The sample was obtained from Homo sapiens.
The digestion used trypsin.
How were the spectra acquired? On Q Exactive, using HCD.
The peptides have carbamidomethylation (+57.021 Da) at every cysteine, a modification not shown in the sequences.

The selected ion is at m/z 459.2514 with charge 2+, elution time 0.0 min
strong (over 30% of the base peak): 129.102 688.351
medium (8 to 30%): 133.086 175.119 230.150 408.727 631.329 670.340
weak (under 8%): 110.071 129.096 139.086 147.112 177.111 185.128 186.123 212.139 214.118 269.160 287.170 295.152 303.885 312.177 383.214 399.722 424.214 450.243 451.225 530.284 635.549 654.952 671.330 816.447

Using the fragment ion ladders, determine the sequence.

Precursor m/z 459.2514 at 2+ works out to 916.488 Da neutral mass.

y-ion series, C-terminus onward, starting at 19.018 (water plus a proton):
y1 175.119: +156.101 = R
y2 312.177: +137.058 = H
y3 383.214: +71.037 = A
y4 530.284: +147.070 = F
y5 631.329: +101.045 = T
y6 688.351: +57.022 = G
y7 816.447: +128.096 = K
Mass difference, last y ion to MH+: 101.05 = T

Beginning at a proton (1.007), read the b ions from the N-terminus:
b2 230.150: +229.143 = a gap (could be K + T, in either order)
b3 287.170: +57.020 = G

The sequence assigned to this spectrum is TKGTFAHR, and its computed mass is 916.488 Da.

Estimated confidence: near certain, 99%
Fragment assignments: 688.35: y6, 175.12: y1, 408.73: y7^2, 230.15: b2, 631.33: y5, 670.34: y6-H2O, 530.28: y4, 212.14: b2-H2O, 671.33: y6-NH3, 383.21: y3, 110.07: imm H, 312.18: y2, 399.72: y7-H2O^2, 450.24: precursor-H2O^2, 816.45: y7, 295.15: y2-NH3, 287.17: b3, 186.12: KG internal, 269.16: b3-H2O